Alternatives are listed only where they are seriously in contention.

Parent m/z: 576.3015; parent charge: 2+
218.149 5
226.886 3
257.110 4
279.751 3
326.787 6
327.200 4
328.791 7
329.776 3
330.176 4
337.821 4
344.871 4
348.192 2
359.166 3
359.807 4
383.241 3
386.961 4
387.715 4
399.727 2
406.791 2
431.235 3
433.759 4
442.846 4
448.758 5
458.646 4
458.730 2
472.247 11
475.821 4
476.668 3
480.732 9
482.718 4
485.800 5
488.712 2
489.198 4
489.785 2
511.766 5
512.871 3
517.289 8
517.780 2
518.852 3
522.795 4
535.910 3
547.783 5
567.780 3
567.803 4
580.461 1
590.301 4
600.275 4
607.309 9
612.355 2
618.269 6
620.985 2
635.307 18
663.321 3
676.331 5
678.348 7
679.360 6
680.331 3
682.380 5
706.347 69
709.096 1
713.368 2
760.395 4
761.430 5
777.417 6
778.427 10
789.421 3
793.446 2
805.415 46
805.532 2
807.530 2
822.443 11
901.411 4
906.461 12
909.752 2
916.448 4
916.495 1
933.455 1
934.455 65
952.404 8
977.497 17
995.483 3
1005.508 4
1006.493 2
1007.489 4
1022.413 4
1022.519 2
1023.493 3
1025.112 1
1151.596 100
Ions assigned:
218.149 → y2 +AK
517.289 → y5 +AVE
793.446 → y7 +LY
995.483 → y9 +SD
359.166 → b3 +RSD
472.247 → b4 +L
635.307 → b5 +Y
706.347 → b6 +A
805.415 → b7 +V
934.455 → b8 +E
1005.508 → b9 +A
663.321 → y6-NH3
977.497 → y9-H2O
916.448 → b8-H2O
458.730 → b8-H2O(2+)
678.348 → a6
777.417 → a7
906.461 → a8
567.803 → parent-NH3(2+)
1151.596 → parent
348.192 → int. LYA
Suggested sequence: RSDLYAVEAK, probability 99%
Elemental formula: C50H82N14O17; Precursor mass error: -8.5 ppm; Protein match: Omega-amidase NIT2 (NIT2, A0A3Q1N1V2); Protein positions: 284-293; Organism: Bos taurus

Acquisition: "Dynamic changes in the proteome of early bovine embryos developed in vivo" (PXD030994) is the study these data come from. The sample originates from Bos taurus. Cleaved with trypsin. The instrument was timsTOF Pro.